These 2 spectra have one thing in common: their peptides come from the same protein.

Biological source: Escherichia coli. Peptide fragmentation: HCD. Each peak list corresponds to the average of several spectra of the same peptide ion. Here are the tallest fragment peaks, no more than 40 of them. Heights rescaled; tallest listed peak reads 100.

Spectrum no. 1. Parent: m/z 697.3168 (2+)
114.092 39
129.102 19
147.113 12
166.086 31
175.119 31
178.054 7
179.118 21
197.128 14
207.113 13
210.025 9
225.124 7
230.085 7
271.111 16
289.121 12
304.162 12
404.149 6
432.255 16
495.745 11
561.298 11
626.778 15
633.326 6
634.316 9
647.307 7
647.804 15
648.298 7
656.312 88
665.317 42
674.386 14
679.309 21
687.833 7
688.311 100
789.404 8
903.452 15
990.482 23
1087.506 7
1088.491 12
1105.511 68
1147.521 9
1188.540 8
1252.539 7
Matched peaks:
a1	114.092
y1	175.119
b2-CH4SO	225.124
b2-H2O	271.111
b2	289.121
y2	304.162
b3	404.149
y3	432.255
y8^2+	495.745
y4	561.298
y10^2+	626.778
parent-CH4SO^2+	665.317
y5	674.386
parent-H2O^2+	688.311
y6	789.404
y7	903.452
y8	990.482
y9-H2O	1087.506
y9-NH3	1088.491
y9	1105.511
y10-CH4SO	1188.540
y10	1252.539
Top hit: [Acetyl]-VM[Oxidation]DSNDLEKER
Assignment confidence: 0.99

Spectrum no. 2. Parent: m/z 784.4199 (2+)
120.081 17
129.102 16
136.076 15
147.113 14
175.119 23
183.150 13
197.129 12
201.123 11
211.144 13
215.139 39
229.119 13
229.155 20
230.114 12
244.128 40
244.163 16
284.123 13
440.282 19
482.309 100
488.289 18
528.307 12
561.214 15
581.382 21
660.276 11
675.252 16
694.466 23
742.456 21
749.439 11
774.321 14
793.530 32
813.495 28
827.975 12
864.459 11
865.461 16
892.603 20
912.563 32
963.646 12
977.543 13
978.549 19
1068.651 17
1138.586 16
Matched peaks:
y1	175.119
y4	482.309
y5	581.382
y6	694.466
y7	793.530
y8	892.603
y9	963.646
Top hit: ASGTD[Carboxy]EAVVLVPPIR
Assignment confidence: 0.99

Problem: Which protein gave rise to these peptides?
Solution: Large ribosomal subunit assembly factor BipA (bipA, P0DTT0).

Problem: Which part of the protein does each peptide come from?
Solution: VMDSNDLEKER (42-52), ASGTDEAVVLVPPIR (548-562).

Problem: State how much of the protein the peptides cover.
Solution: Of the 607 residues in the protein, the peptides cover 26, or 4%.